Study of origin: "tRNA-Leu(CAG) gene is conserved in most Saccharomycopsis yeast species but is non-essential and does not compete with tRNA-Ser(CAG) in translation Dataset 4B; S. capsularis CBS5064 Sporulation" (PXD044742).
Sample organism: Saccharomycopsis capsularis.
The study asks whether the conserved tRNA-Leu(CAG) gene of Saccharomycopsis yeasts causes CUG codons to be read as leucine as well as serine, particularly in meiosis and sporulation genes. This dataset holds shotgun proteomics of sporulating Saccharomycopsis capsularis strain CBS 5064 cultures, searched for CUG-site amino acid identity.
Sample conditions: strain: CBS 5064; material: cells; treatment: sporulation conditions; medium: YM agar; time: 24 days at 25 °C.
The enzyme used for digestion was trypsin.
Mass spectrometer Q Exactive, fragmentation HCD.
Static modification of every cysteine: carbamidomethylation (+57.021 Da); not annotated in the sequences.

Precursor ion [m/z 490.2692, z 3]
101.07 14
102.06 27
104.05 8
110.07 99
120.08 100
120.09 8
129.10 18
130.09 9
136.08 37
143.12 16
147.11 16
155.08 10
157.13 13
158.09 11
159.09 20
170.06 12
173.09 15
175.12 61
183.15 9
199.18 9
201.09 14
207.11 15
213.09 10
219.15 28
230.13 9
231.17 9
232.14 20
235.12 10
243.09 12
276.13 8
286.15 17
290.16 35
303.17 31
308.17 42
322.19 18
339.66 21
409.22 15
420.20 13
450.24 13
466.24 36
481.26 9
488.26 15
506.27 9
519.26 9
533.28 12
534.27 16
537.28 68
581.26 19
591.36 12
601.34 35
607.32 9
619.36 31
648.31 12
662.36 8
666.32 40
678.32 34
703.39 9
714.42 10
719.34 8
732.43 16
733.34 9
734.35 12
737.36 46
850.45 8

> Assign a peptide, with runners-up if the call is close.
1. GIHPTIIAESFQR, probability 0.99

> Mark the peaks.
{"imm(Q)": 101.07, "imm(E)": 102.06, "imm(H)": 110.07, "imm(F)": 120.08, "a2": 143.12, "y1-NH3": 158.09, "internal-AE-CO": 173.09, "y1": 175.12, "internal-AE": 201.09, "internal-FQ": 276.13, "y2-NH3": 286.15, "b3-H2O": 290.16, "y2": 303.17, "b3": 308.17, "y3": 450.24, "b5-H2O": 488.26, "b5": 506.27, "y4-H2O": 519.26, "y4": 537.28, "a6": 591.36, "b6-H2O": 601.34, "b6": 619.36, "y5-H2O": 648.31, "y5": 666.32, "y6-H2O": 719.34, "b7": 732.43, "y6": 737.36}

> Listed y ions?
y1, y2, y3, y4, y5 and y6.

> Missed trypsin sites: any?
No missed sites.

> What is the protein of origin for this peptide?
T-complex protein 1 subunit delta (DASC09_012760, A0AAV5QGW1, Saccharomycopsis crataegensis), residues 120 to 132.

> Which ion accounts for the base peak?
The peak at m/z 120.08 is imm(F): the immonium ion of phenylalanine.